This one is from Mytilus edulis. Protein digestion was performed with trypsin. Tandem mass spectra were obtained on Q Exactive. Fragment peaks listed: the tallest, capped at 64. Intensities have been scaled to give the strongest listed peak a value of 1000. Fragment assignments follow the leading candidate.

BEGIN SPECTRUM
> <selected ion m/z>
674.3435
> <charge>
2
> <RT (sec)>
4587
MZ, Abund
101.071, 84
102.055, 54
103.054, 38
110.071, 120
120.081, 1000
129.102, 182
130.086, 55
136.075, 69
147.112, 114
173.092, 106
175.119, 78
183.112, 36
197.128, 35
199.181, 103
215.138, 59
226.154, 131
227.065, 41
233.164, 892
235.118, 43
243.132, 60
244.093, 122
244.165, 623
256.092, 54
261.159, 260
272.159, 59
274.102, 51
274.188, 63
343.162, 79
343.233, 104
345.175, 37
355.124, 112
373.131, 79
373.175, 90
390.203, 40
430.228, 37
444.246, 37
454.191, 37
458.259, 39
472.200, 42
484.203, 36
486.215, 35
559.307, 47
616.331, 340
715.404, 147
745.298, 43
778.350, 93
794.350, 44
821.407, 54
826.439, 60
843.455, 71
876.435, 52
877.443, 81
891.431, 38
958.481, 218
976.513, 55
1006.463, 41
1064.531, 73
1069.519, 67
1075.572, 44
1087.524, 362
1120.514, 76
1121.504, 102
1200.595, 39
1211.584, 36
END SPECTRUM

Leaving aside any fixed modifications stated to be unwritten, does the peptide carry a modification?
No, nothing to report.

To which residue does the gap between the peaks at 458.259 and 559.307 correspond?
The step is 101.048; threonine (T) has residue mass 101.048 and matches it.

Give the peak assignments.
ion	m/z
y1	147.112
y2	244.165
y3	343.233
y4	458.259
y5	559.307
y6	616.331
y8	843.455
y9	958.481
y10	1087.524
b2	261.159
b3	390.203
y1-H2O	129.102
y1-NH3	130.086
y2-H2O	226.154
y10-H2O	1069.519
a2	233.164
int VP	197.128
int LE-CO	215.138
int LE	243.132
int DQ	244.093
int GTD-H2O	256.092
int GTD	274.102
int DQV	343.162
int EDQV	472.200
int LEDQ	486.215
imm Q	101.071
imm E	102.055
imm F	120.081

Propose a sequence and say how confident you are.
FLEDQVGTDVPK - very high

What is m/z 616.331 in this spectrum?
m/z 616.331 is y6: the last 6 residues (GTDVPK), charge 1+.